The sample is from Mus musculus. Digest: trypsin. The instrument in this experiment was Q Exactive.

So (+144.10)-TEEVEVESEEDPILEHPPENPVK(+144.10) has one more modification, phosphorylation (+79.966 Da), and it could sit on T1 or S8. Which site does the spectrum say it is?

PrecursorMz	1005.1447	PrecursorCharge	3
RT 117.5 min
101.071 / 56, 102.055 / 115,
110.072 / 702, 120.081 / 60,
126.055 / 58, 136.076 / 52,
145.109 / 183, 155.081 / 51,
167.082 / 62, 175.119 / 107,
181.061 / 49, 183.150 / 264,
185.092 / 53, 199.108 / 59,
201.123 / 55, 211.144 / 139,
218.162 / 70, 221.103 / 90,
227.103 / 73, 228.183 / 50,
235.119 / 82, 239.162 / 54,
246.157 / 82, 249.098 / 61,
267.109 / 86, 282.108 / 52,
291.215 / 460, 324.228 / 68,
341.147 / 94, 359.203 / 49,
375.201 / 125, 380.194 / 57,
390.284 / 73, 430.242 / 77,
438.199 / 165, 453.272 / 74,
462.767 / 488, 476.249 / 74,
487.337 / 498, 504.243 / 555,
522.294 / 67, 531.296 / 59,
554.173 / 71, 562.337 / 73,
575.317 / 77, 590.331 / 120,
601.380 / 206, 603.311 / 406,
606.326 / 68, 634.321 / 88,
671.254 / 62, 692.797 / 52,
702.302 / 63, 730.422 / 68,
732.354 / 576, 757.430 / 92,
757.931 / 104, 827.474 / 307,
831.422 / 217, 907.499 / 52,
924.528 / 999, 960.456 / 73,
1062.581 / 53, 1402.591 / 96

b3 at 504.243, b4 at 603.311 and b5 at 732.354 can be matched with the modification on S8, but not with it on T1. S8 is the site: (+144.10)-TEEVEVES(+79.97)EEDPILEHPPENPVK(+144.10).

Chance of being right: 0.99
Fragment assignments:
291.215 y1
390.284 y2
487.337 y3
601.380 y4
730.422 y5
827.474 y6
924.528 y7
462.767 y7++
531.296 y8++
757.430 y12++
246.157 b1
375.201 b2
504.243 b3
603.311 b4
732.354 b5
831.422 b6
960.456 b7
907.499 y7-NH3
522.294 y8-H2O++
1402.591 b11-H3PO4
218.162 a1
476.249 a3
575.317 a4
183.150 internal PI-CO
199.108 internal PE-CO
211.144 internal PI
227.103 internal PE
235.119 internal HP
249.098 internal EH-H2O
267.109 internal EH
324.228 internal PIL
341.147 internal PEN
380.194 internal LEH
438.199 internal PPEN
453.272 internal PILE
590.331 internal PILEH
634.321 internal PPENPV
102.055 Imm-E
110.072 Imm-H
145.109 cleaved tag
757.931 y12++ M+1